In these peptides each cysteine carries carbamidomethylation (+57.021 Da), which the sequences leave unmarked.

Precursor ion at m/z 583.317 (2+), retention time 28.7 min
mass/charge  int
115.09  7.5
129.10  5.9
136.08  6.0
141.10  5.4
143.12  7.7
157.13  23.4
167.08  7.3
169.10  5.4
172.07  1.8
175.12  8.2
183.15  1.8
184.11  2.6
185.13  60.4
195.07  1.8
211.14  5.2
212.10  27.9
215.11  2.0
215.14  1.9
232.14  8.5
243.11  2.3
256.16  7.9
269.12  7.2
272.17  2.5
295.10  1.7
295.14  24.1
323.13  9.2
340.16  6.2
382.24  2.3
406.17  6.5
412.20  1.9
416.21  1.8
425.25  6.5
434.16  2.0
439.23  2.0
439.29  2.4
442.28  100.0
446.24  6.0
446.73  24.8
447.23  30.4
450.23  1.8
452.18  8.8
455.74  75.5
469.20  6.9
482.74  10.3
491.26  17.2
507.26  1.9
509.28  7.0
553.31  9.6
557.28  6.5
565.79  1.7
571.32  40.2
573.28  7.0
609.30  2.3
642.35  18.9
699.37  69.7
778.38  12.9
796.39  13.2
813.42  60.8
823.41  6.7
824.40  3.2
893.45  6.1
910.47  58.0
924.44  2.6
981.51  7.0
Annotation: {"y1 +R": 175.12, "y2 +G": 232.14, "y4 +PL": 442.28, "y5 +E": 571.32, "y6 +A": 642.35, "y7 +G": 699.37, "y8 +N": 813.42, "y9 +P": 910.47, "y9++": 455.74, "y10 +A": 981.51, "y10++": 491.26, "b2 +LA": 185.13, "b3 +A": 256.16, "y2-NH3": 215.11, "y4-NH3": 425.25, "y5-H2O": 553.31, "y8-NH3": 796.39, "y9-NH3": 893.45, "y9-H2O++": 446.73, "y9-NH3++": 447.23, "y10-NH3++": 482.74, "b5-NH3": 450.23, "b6-NH3": 507.26, "a2": 157.13, "AP-CO internal": 141.10, "AP internal": 169.10, "NG internal": 172.07, "PL-CO internal": 183.15, "PN-CO internal": 184.11, "PL internal": 211.14, "PN internal": 212.10, "NGA internal": 243.11, "PNG internal": 269.12, "APNG internal": 340.16, "PNGAE internal": 469.20}
Proposed sequence: LAAPNGAEPLGR
P(correct): 99%
Modified residues: none; Molecular formula: C50H84N16O16; Monoisotopic mass: 1164.6251 Da; Matched intensity: 82%

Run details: The sample was obtained from Homo sapiens. Fragmentation: HCD.